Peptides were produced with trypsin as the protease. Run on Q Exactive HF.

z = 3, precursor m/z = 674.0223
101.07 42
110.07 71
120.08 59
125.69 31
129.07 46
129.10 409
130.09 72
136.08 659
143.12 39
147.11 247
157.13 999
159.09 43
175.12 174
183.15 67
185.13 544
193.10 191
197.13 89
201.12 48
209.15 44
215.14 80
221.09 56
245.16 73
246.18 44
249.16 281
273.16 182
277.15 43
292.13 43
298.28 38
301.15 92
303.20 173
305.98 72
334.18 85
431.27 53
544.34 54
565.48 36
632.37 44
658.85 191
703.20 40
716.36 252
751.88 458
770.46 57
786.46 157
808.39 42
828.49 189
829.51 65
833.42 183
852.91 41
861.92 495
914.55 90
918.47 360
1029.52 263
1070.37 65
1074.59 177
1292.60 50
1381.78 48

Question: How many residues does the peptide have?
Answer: Length: 18 residues.

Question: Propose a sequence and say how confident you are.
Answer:
* ALLGYADNQC[+57.0215]KLELQGVK, probability 0.99

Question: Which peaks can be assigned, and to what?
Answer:
Q immonium: 101.07
y1-H2O: 129.10
y1-NH3: 130.09
Y immonium: 136.08
y1: 147.11
a2: 157.13
b2: 185.13
internal-GY-CO: 193.10
internal-GY: 221.09
y2: 246.18
internal-GYA: 292.13
y3: 303.20
internal-LGY: 334.18
y4: 431.27
y5: 544.34
y11^2: 658.85
y12^2: 716.36
y13^2: 751.88
y7: 786.46
y14^2: 833.42
y15-H2O^2: 852.91
y15^2: 861.92
y16^2: 918.47
y9: 1074.59

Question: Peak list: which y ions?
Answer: y1, y2, y3, y4, y5, y7, y9, y11, y12, y13, y14, y15 and y16.

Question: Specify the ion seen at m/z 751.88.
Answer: For m/z 751.88, the assignment is y13^2: the last 13 residues (ADNQCKLELQGVK), charge 2+.

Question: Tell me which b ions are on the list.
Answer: b2.